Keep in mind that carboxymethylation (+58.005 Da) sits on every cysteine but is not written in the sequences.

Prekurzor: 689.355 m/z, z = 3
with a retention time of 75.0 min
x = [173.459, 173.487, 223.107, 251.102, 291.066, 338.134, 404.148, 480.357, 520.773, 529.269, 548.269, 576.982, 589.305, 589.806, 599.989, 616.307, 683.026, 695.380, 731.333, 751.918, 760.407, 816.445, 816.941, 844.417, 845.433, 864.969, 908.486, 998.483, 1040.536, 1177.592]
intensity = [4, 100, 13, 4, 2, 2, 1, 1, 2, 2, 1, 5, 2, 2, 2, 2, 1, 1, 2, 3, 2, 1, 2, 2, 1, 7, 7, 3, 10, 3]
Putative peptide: SYSPELIVHPVLDSPDAAR
Est. probability: 0.99
Modifications: none; Elemental formula: C92H144N24O30; Monoisotopic mass: 2065.0480 Da; Share of listed intensity explained: 38%; Bond coverage: 11 of 18; Neutral mass: 2065.043 Da; Order not shown by the fragments: S1-Y2, I7-V8, P10-V11, P15-R19
Fragment matches: a2 (223.107), y10 (1040.536), y16 2+ (864.969), y17 2+ (908.486), y16 3+ (576.982), b2 (251.102), y11 (1177.592), y14 2+ (751.918), y8 (844.417), y6 (616.307), y15 2+ iso1 (816.941), y11 2+ iso1 (589.806), y10 2+ (520.773), y7 (731.333), b3 (338.134), y5 (529.269), y11 2+ (589.305), y15 2+ (816.445), y13 2+ (695.380)

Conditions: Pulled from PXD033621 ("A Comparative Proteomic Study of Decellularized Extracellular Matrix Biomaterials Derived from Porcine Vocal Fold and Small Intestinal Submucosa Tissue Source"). This sample is of Sus scrofa origin. Sample conditions: material: vocal fold; treatment: native (not decellularized). Protease used: trypsin. Data acquired on Orbitrap Fusion.